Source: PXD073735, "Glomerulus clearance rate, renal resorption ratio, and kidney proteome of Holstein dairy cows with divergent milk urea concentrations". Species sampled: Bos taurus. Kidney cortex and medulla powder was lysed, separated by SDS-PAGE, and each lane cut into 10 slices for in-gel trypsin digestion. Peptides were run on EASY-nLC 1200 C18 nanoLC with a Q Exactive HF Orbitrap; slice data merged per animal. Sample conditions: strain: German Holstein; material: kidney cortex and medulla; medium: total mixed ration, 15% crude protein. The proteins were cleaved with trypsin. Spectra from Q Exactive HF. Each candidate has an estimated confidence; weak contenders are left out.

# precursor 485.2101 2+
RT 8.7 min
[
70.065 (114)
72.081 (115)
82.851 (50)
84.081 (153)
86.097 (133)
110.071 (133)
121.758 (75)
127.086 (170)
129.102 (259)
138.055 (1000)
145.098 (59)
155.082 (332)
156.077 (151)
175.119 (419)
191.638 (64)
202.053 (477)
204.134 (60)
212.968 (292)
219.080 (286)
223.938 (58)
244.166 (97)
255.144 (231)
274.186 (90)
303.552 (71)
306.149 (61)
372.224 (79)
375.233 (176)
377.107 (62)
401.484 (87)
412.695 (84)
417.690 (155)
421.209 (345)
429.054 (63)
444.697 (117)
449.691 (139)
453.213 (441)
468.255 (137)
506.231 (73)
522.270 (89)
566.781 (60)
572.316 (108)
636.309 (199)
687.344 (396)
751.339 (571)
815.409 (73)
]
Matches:
#1 AM[Oxidation]DNM[Oxidation]TVR | 99%
Theoretical neutral mass: 968.4056 Da | Precursor mass error: +0.1 ppm
Fragment ions: 72.081 [Imm-V], 155.082 [b2-CH4SO], 175.119 [y1], 219.080 [b2], 274.186 [y2], 375.233 [y3], 417.690 [y7-CH4SO^2+], 449.691 [y7^2+], 453.213 [parent-CH4SO^2+], 522.270 [y4], 572.316 [y5-CH4SO], 636.309 [y5], 687.344 [y6-CH4SO], 751.339 [y6]